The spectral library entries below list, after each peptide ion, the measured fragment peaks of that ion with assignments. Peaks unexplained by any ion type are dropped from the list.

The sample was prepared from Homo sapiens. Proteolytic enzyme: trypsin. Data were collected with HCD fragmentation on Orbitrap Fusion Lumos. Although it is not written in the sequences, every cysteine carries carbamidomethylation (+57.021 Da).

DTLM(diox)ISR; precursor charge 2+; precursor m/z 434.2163
<peaks>
158.09(4%) = y1-NH3
173.13(31%) = IS-CO internal
175.12(24%) = y1
187.14(10%) = TL-CO internal
189.09(43%) = a2
197.13(4%) = TL-H2O internal
199.07(10%) = b2-H2O
201.12(21%) = IS internal
215.14(3%) = TL internal
217.08(28%) = b2
245.12(13%) = y2-NH3
249.13(16%) = LM(diox)-CO internal
262.15(23%) = y2
277.12(21%) = LM(diox) internal
312.16(11%) = b3-H2O
326.18(26%) = y5^2
330.17(3%) = b3
358.21(4%) = y3-NH3
375.23(40%) = y3
376.70(3%) = y6^2
425.21(13%) = prec-H2O^2
475.19(4%) = b4-H2O
493.20(8%) = b4
520.25(4%) = y4-H2O
538.27(100%) = y4
634.32(3%) = y5-NH3
651.35(100%) = y5
</peaks>
Chance of being right: 90%